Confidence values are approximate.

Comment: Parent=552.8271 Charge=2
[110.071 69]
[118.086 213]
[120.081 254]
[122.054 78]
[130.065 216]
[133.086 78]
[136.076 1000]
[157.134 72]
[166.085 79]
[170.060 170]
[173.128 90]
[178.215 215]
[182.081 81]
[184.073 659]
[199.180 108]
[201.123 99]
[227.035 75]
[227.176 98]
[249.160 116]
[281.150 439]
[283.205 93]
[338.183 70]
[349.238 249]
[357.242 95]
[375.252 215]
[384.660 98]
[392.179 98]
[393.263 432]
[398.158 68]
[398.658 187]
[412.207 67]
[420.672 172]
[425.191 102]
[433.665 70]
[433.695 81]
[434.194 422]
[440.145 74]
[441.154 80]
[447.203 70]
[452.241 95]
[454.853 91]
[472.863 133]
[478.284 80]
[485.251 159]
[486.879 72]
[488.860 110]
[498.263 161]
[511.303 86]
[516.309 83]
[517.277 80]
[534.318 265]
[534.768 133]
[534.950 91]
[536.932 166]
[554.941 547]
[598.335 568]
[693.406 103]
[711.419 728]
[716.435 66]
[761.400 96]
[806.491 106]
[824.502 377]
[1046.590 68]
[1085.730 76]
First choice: SLHFLILYV
Reliability: very strong, 99%
Other contenders: n/a
Mods: none
Chemical formula: C56H85N11O12
Matched intensity: 38%
Order not shown by the fragments: S1-L2
Interpreted peaks: y1 +V (118.086) | y2 +Y (281.150) | b2 +SL (201.123) | b3 +H (338.183) | b4 +F (485.251) | b5 +L (598.335) | b6 +I (711.419) | b7 +L (824.502) | b6-H2O (693.406) | b7-H2O (806.491) | a2 (173.128) | int LHFL (511.303) | imm(H) (110.071) | imm(F) (120.081) | imm(Y) (136.076)

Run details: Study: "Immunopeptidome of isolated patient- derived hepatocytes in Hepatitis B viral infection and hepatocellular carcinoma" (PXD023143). The analysed material came from Homo sapiens. Sample conditions: extract: HLA-I bound peptides (immunoprecipitation). The peptides were measured without protease digestion. Spectra were acquired by HCD fragmentation; the instrument was Orbitrap Fusion Lumos.